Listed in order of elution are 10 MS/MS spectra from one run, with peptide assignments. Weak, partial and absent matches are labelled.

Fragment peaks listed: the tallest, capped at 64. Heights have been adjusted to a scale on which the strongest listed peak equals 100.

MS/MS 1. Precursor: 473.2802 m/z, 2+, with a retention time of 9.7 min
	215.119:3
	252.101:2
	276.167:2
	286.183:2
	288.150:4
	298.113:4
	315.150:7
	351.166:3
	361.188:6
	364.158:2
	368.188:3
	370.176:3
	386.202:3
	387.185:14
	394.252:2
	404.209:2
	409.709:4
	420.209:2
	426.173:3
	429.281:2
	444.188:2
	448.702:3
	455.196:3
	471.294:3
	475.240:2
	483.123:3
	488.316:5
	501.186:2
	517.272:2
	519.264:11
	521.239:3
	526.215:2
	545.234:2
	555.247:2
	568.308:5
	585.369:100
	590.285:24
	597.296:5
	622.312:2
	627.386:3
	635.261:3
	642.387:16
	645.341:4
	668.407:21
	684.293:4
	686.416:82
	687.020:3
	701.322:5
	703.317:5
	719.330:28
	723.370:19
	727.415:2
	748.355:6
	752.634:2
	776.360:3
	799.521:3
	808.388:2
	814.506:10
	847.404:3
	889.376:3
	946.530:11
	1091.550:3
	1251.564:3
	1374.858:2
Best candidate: MKTPLVTR
Est. probability: 90%
Explained intensity: 46% | Bond coverage: 5 of 7 | Observed mass: 944.546 Da
What each peak is:
- y2, 276.17
- b3, 361.19
- y4-NH3, 471.29
- y4, 488.32
- y5, 585.37
- y6-H2O, 668.41
- y6, 686.42
- y7, 814.51

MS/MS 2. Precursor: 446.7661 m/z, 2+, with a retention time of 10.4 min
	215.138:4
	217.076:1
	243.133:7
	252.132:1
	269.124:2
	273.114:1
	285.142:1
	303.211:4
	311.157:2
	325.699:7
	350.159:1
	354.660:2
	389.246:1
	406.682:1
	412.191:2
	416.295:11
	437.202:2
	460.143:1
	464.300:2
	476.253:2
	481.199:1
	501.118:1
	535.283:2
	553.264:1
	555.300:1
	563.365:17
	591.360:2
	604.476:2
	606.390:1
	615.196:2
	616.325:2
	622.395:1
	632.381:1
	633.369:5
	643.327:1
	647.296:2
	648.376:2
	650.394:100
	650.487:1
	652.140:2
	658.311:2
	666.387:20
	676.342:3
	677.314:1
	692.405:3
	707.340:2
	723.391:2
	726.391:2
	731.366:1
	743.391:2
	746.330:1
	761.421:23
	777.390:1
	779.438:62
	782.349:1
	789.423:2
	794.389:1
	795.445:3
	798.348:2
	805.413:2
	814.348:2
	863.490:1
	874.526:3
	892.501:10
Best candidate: LESFIKR
Est. probability: 90%
Explained intensity: 68% | Bond coverage: 5 of 6 | Observed mass: 891.518 Da
What each peak is:
- a2, 215.14
- b2, 243.13
- y2, 303.21
- y5(2+), 325.70
- y3, 416.30
- y4, 563.37
- y5-H2O, 632.38
- y5-NH3, 633.37
- y5, 650.39
- y6-H2O, 761.42
- y6, 779.44

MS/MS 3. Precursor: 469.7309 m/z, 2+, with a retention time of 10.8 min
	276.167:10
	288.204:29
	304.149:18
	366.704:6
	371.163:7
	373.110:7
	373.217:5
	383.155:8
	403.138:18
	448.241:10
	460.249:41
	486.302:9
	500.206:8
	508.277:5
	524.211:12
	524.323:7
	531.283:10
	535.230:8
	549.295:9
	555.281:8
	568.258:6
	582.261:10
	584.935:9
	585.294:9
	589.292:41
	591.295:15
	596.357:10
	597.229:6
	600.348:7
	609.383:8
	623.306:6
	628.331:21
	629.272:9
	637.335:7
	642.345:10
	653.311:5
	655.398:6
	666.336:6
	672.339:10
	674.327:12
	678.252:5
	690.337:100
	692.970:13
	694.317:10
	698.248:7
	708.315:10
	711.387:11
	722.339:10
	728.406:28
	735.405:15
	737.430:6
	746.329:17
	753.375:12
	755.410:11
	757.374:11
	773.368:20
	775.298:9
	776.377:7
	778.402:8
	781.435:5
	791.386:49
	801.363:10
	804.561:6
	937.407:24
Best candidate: FTTEGDLR
Est. probability: 90%
Explained intensity: 35% | Bond coverage: 5 of 7 | Observed mass: 937.447 Da
What each peak is:
- y2, 288.20
- y4, 460.25
- y5, 589.29
- y6, 690.34
- b7-H2O, 746.33
- y7-H2O, 773.37
- y7, 791.39

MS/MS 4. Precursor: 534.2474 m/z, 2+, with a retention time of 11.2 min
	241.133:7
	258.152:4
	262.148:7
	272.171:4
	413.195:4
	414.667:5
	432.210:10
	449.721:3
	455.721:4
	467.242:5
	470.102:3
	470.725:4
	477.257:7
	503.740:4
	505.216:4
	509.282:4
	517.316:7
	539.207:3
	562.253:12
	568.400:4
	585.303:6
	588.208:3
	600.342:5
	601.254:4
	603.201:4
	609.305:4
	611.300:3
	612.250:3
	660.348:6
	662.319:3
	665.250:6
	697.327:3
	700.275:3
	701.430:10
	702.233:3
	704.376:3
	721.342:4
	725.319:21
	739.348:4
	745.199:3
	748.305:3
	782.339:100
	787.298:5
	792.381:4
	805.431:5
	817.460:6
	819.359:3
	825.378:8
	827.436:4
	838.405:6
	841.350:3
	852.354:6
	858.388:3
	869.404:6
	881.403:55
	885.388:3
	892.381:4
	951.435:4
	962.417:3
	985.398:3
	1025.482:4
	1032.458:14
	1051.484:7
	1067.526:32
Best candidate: WVGYGQDSR
Est. probability: 85%
Explained intensity: 39% | Bond coverage: 5 of 8 | Observed mass: 1066.480 Da
What each peak is:
- y2, 262.15
- y5, 562.25
- y6, 725.32
- y7, 782.34
- y8, 881.40

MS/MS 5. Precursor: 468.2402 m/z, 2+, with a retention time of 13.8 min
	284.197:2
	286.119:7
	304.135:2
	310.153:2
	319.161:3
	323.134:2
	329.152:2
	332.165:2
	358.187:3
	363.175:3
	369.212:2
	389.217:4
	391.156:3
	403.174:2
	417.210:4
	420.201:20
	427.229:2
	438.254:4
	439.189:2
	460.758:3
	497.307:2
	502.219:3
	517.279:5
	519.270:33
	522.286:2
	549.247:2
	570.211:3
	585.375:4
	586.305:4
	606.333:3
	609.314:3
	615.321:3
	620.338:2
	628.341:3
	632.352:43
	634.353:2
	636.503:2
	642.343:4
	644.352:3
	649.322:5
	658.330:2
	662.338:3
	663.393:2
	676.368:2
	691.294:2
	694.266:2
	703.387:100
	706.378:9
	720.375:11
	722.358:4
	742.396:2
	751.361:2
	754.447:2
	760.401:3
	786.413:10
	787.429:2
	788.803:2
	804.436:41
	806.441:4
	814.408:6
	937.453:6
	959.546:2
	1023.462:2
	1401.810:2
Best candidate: MTAIAC(cam)LR
Est. probability: 75%
Observed mass: 934.466 Da
What each peak is:
- b3-H2O, 286.12
- b3, 304.14
- a4, 389.22
- b4, 417.21
- y4, 519.27
- y5-NH3, 615.32
- y5, 632.35
- y6, 703.39
- y7, 804.44

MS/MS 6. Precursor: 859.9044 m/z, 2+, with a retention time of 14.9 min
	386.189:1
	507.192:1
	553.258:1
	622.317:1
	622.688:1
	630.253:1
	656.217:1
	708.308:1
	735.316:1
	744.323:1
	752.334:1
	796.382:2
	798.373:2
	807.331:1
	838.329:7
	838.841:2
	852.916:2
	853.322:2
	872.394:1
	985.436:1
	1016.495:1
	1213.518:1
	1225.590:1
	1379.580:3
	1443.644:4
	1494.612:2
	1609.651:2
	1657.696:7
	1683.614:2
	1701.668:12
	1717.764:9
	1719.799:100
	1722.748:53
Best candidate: unidentified
Observed mass: 1717.794 Da

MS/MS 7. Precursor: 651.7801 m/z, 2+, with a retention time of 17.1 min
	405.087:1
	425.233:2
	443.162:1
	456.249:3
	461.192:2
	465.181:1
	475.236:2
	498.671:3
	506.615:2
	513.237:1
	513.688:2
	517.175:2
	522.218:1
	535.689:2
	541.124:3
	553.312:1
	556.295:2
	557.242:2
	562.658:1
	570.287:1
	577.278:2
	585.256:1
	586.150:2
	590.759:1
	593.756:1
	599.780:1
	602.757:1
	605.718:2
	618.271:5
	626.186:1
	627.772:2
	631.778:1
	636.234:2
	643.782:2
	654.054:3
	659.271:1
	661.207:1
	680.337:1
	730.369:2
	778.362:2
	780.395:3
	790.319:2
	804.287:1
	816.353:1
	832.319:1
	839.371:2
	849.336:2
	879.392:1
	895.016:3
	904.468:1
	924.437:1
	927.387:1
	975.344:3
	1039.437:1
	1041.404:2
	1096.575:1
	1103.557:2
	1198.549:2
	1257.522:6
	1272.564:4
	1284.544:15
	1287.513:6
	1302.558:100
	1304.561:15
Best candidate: no confident match
Observed mass: 1301.546 Da

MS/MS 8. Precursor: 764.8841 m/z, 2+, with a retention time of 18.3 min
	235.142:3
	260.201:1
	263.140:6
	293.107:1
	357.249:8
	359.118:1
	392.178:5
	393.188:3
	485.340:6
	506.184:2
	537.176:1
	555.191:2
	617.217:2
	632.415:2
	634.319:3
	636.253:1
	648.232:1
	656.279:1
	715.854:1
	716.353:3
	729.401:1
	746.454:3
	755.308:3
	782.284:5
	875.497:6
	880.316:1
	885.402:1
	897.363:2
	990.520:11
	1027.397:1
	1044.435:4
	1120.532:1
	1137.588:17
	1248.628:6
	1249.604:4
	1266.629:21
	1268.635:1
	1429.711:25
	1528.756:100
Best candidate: unassigned
Observed mass: 1527.754 Da

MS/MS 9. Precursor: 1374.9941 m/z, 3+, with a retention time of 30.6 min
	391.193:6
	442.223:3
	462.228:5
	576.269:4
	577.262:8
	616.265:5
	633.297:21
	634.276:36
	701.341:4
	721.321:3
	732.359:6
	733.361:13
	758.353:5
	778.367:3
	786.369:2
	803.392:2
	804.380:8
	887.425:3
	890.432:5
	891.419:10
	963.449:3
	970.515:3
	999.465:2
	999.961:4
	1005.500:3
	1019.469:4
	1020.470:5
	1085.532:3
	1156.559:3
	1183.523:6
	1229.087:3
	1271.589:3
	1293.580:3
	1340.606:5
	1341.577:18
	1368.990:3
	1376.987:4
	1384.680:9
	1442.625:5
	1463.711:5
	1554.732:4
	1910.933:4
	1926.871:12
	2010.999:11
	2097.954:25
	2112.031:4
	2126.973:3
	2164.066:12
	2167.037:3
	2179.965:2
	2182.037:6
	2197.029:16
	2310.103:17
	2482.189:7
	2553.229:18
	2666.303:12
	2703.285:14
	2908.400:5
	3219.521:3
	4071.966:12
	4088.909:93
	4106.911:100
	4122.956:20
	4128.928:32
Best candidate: no confident match
Observed mass: 4121.960 Da

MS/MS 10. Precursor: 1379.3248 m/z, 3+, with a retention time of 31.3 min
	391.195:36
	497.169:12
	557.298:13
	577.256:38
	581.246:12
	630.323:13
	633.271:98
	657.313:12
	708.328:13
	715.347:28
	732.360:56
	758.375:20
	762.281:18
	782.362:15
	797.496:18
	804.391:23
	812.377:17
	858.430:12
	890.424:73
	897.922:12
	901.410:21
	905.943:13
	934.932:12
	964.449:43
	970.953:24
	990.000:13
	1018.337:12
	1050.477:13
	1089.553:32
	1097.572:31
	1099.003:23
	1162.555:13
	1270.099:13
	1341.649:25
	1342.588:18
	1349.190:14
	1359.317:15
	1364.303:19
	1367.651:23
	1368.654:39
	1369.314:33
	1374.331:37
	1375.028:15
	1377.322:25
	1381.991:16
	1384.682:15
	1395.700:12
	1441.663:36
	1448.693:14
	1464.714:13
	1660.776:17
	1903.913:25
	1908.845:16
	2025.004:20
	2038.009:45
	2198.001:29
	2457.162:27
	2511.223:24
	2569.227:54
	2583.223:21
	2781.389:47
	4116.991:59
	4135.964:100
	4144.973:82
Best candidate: unidentified
Observed mass: 4134.953 Da

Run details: enzyme=trypsin. MS instrument: timsTOF Pro.